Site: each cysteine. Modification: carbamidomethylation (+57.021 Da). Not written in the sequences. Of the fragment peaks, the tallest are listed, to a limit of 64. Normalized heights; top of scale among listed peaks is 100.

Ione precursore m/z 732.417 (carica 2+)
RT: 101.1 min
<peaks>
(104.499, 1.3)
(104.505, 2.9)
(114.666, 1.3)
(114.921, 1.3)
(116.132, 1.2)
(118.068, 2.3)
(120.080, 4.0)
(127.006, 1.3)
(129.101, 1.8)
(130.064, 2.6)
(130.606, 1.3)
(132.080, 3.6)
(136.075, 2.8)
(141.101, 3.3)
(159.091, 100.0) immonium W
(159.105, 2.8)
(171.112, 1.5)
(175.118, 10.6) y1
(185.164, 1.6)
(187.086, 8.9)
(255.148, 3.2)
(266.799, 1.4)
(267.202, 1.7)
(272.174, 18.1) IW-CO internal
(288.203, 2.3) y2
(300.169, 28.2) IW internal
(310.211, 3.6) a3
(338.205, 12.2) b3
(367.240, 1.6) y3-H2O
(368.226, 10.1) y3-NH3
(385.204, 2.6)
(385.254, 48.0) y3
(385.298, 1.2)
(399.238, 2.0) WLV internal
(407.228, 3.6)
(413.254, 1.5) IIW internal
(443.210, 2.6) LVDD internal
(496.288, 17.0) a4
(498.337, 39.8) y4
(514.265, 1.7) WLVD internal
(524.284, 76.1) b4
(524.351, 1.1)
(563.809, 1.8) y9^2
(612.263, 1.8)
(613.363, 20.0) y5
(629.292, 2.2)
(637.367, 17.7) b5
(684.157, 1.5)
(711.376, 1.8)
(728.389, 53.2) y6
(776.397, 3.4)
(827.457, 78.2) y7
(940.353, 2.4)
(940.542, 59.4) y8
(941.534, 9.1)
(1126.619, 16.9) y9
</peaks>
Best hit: [-17.0265]-QIIWLVDDIPIR, 90%; [-17.0265]-QILWLVDDIPIR, 5%
Mass alone cannot separate the I and L versions.
Modified residues: cyclisation to pyroglutamate on the N-terminus
Share of listed intensity explained: 88%
Backbone bonds with an ion: 9 of 11
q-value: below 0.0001
Neutral mass: 1462.819 Da
Order taken from the database: Q1-I3

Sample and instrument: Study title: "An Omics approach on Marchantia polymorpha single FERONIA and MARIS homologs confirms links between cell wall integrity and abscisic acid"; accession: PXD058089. The sample material stems from Marchantia polymorpha. The sample: run type: fraction series; material: thallus with rhizoids; pooled conditions: Tak-1, Tak-2, Mpfer-1, Mpmri-1; extract: strong cation exchange fractionation; fraction: SCX fraction 8. Digest: trypsin. Which instrument and fragmentation? Q Exactive Plus and HCD.